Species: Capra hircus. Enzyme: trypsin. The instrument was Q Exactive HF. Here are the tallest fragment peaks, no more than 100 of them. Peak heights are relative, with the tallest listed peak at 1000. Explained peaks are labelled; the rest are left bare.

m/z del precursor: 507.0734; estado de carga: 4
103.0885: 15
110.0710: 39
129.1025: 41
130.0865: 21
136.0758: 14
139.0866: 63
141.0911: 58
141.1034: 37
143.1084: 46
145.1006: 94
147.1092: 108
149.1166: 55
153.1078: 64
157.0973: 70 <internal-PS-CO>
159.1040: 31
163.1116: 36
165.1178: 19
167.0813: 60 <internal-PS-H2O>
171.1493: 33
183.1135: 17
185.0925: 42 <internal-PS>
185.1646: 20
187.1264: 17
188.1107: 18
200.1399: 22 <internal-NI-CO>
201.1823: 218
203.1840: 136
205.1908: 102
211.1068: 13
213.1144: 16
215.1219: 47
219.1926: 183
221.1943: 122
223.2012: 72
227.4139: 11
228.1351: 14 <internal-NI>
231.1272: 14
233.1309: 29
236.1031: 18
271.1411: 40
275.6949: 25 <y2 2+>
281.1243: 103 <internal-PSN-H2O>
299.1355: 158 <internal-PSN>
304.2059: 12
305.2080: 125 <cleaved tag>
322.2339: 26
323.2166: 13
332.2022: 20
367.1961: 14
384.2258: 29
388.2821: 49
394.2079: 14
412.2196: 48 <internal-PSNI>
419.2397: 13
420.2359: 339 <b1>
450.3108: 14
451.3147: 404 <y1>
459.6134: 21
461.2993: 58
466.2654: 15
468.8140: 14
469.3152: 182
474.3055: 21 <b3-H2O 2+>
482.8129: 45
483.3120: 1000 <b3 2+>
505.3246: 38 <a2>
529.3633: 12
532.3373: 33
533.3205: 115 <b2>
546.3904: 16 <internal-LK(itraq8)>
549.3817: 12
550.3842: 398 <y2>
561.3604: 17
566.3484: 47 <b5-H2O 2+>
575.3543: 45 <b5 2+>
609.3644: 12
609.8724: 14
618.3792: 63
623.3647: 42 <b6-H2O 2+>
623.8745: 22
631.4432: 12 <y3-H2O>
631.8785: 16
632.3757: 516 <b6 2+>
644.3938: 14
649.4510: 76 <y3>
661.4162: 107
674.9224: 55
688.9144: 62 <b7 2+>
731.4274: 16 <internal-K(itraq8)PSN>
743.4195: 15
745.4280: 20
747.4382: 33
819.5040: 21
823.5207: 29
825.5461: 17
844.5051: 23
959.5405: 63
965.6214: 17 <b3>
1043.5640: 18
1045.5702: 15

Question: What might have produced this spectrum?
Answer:
* (itraq8)-DLK(itraq8)PSNIVVK(itraq8) (high)

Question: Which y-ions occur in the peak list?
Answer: y1, y2 and y3.

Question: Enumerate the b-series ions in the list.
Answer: b1, b2, b3, b5, b6 and b7.